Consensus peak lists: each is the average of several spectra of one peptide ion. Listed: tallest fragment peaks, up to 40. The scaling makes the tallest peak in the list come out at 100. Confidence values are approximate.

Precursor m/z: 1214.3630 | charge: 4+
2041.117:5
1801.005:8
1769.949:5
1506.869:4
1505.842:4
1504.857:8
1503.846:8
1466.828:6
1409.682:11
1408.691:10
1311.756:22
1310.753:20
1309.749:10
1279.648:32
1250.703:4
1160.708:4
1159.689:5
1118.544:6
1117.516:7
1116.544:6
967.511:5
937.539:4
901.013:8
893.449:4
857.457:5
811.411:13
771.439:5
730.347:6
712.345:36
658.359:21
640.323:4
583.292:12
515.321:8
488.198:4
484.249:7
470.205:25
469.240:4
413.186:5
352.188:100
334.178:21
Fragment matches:
m/z 484.25: y4
m/z 712.35: y6 +PM
m/z 811.41: y7 +V
m/z 967.51: y9 +GV
m/z 1279.65: y12 +PNT
m/z 640.32: y12(2+)
m/z 1408.69: y13 +E
m/z 413.19: b4
m/z 470.21: b5 +G
m/z 583.29: b6 +L
m/z 893.45: b9 +PNV
m/z 469.24: internal-PNTGV
m/z 1409.68: y13 M+1
Peptide: C(+39.99)GIVGLPNVGKSTLFNALTKAGIEAAN(+0.98)FPFC(+57.02)TIEPNTGVVPMPDPR (25%); or C(+39.99)GIVGLPNVGKSTLFN(+0.98)ALTKAGIEAANFPFC(+57.02)TIEPNTGVVPMPDPR (20%); or C(+39.99)GIVGLPN(+0.98)VGKSTLFNALTKAGIEAANFPFC(+57.02)TIEPNTGVVPMPDPR (10%)
The peaks do not settle the modification site.

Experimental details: organism=Escherichia coli. Fragmentation = HCD.